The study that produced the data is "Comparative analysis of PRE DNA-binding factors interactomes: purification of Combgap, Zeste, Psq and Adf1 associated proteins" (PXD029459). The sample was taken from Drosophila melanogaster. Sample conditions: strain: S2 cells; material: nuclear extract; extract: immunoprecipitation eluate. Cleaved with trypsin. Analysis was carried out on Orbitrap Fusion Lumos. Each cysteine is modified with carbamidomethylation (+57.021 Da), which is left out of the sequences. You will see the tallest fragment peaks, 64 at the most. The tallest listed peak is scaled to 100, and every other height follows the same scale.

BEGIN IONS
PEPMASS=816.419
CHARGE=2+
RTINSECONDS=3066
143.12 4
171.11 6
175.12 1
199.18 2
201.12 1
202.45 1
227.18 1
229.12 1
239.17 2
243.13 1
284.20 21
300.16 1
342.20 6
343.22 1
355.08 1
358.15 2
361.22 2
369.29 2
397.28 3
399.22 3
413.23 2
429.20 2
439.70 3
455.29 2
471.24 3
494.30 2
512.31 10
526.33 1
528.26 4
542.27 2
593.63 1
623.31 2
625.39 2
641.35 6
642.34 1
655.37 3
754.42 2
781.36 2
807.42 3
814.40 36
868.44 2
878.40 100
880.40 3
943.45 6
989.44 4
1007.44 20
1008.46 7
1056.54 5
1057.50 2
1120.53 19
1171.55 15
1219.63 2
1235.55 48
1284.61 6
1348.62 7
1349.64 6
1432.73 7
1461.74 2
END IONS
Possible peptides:
1) AVLIDLEPGTM(ox)DSVR	very strong
Modifications: oxidation on M11 | Monoisotopic mass: 1630.8236 Da | Share of listed intensity explained: 80% | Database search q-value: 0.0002 | From protein: Tubulin beta chain (betaTub97EF, Q9VAX7) | Position in protein: 63-77 | Taxon: Drosophila melanogaster | Observed mass: 1630.823 Da | Residues the ladder does not order: A1-V2, G9-D12, S13-V14
Peak labels: 143.12 a2, 171.11 b2, 175.12 y1, 201.12 internal ID-CO, 229.12 internal ID, 243.13 internal LE, 284.20 b3, 342.20 internal LID, 361.22 y3, 369.29 a4, 397.28 b4, 439.70 y8++, 455.29 internal LIDL, 471.24 internal IDLE, 494.30 b5-H2O, 512.31 b5, 625.39 b6, 754.42 b7, 781.36 y7, 807.42 prec-H2O++, 814.40 y8-CH4SO, 878.40 y8, 989.44 y9-H2O, 1007.44 y9, 1120.53 y10, 1171.55 y11-CH4SO, 1235.55 y11, 1348.62 y12, 1461.74 y13